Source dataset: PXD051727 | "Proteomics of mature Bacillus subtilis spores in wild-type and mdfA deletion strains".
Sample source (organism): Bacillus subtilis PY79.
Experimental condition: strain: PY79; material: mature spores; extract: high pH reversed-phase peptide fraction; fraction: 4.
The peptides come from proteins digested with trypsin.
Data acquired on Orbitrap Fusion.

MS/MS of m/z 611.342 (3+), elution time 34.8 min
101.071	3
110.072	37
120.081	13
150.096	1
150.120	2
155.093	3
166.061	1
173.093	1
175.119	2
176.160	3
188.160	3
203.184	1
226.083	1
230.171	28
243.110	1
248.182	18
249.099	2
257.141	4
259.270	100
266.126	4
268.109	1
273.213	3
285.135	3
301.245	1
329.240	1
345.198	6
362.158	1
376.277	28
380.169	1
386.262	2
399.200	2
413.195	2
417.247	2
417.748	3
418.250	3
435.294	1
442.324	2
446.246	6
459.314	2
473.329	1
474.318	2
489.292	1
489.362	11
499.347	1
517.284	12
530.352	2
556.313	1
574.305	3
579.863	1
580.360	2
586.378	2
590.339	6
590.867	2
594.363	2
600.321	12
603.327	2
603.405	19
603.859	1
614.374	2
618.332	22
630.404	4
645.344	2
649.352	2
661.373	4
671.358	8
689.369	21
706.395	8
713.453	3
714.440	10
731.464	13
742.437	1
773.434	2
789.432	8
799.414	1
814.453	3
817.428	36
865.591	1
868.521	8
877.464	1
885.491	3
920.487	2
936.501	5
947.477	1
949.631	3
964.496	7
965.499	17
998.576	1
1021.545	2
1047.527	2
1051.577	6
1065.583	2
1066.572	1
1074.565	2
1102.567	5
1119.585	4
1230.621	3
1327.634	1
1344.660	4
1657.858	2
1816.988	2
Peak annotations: immonium Q = 101.071, immonium H = 110.072, immonium F = 120.081, int(TA) = 173.093, tag ion = 230.171, int(QN) = 243.110, int(FH-28) = 257.141, int(HQ) = 266.126, int(FH) = 285.135, b1 = 345.198, y1 = 376.277, int(HQN) = 380.169, int(QFH) = 413.195, a2 = 418.250, b2 = 446.246, a3 = 489.292, y2 = 489.362, b3 = 517.284, y3-17 = 586.378, a4 = 590.339, b4-18 = 600.321, y3 = 603.405, b4 = 618.332, a5 = 661.373, b5-18 = 671.358, b5 = 689.369, y4-18 = 713.453, y4-17 = 714.440, y4 = 731.464, a6 = 789.432, b6-18 = 799.414, b6 = 817.428, y5 = 868.521, a7 = 936.501, b7-17 = 947.477, b7 = 964.496
Shortlist:
* (tmt)-DTATAQFHQNIK(tmt), 0.99
Mods: a TMT 6/10/11-plex tag on the N-terminus and a TMT 6/10/11-plex tag on K12; Elemental formula: C75[13C]8H132N20[15N]2O24; Calculated mass: 1830.9994 Da; From protein: UV DNA damage endonuclease (uvsE, P45864); Residues whose order the peaks leave open: none